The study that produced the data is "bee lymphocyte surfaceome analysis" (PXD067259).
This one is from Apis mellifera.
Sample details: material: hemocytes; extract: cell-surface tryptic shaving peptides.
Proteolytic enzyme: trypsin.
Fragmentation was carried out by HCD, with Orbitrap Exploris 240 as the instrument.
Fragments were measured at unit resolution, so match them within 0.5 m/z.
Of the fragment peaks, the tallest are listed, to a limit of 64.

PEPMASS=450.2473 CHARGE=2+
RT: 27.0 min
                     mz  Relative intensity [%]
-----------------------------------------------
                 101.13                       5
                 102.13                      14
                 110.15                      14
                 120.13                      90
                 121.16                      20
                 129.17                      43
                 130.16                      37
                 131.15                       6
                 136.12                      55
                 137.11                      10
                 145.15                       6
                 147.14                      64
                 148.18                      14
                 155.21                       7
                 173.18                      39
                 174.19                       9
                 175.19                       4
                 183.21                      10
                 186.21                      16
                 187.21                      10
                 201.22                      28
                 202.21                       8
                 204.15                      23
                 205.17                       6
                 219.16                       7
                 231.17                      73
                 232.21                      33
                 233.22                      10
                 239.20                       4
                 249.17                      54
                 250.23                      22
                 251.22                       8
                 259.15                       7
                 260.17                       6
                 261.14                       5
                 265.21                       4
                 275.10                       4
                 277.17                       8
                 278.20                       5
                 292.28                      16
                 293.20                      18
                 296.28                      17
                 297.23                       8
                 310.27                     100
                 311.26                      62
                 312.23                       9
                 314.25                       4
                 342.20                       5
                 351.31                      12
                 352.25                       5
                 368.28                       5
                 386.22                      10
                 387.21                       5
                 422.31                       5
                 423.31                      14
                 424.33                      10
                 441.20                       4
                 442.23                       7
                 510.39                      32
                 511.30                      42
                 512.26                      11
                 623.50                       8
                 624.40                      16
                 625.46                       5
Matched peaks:
102.13 → a_1
120.13 → imm. F
129.17 → y_1-H2O
136.12 → imm. Y
147.14 → y_1
249.17 → a_2
259.15 → b_2-H2O
277.17 → b_2
292.28 → y_2-H2O
293.20 → y_2-NH3
310.27 → y_2
423.31 → y_3
510.39 → y_4
623.50 → y_5
Top candidate: EFLSIYK (prob. 0.98)
Modifications: none; Elemental formula: C44H66N8O12; Calculated mass: 898.4800 Da; Intensity explained: 43%; Bond coverage: 5 of 6; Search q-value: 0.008; Species: Apis mellifera